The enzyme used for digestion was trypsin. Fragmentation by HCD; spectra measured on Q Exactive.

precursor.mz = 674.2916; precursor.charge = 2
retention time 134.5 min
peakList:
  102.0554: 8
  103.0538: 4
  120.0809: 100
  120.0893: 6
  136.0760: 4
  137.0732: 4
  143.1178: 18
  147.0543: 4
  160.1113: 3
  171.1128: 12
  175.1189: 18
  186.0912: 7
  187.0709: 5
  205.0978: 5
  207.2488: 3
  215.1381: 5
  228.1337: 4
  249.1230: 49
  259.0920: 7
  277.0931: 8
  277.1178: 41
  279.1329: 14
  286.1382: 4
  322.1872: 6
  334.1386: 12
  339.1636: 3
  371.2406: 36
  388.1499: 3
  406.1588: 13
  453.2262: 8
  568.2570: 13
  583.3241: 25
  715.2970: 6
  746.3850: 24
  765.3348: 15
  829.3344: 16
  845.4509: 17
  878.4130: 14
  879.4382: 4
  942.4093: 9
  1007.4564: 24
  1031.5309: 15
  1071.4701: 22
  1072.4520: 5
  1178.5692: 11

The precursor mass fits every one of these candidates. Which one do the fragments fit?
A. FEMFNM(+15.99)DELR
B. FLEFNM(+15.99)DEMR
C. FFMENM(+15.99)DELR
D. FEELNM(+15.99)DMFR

Answer D: FEELNM(+15.99)DMFR.

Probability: 99%
Explained peaks: 175.1189 y1; 322.1872 y2; 453.2262 y3; 568.2570 y4; 715.2970 y5; 829.3344 y6; 942.4093 y7; 1071.4701 y8; 277.1178 b2; 406.1588 b3; 765.3348 y6-CH4SO; 878.4130 y7-CH4SO; 1007.4564 y8-CH4SO; 388.1499 b3-H2O; 249.1230 a2; 228.1337 internal-LN; 259.0920 internal-EE; 102.0554 imm. E; 120.0809 imm. F
Probably mixed in: AVFGEVYPDPVR [z=2] - 171.1128 b2; 371.2406 y3; 583.3241 y5; 746.3850 y6; 845.4509 y7